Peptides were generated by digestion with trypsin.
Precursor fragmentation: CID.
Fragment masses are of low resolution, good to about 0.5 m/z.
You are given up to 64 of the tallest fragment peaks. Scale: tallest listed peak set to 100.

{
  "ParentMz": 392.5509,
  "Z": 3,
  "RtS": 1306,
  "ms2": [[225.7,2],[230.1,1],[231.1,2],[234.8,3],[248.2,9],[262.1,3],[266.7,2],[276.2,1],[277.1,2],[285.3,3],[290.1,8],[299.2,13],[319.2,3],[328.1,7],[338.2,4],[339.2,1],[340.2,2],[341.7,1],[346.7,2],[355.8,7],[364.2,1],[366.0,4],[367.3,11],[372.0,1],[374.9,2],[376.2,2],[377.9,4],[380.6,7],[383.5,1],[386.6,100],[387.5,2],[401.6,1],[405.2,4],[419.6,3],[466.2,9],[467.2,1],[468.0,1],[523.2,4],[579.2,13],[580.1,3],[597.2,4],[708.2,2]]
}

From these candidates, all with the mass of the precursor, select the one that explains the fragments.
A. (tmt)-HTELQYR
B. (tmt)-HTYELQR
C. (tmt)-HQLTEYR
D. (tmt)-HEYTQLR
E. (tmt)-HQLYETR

A, i.e. (tmt)-HTELQYR. Matching b and y ions: 13 for A, 6 for B, 7 for C, 4 for D and 6 for E.

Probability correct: 99%
Matched peaks: 386.6 is parent-H2O+++, 579.2 is y4 or b3-H2O, 299.2 is b3++, 367.3 is b1, 466.2 is y3, 290.1 is y4++, 355.8 is b4++, 405.2 is y6++, 338.2 is y2, 597.2 is b3, 419.6 is b5++, 234.8 is b2++, 467.2 is y3 M+1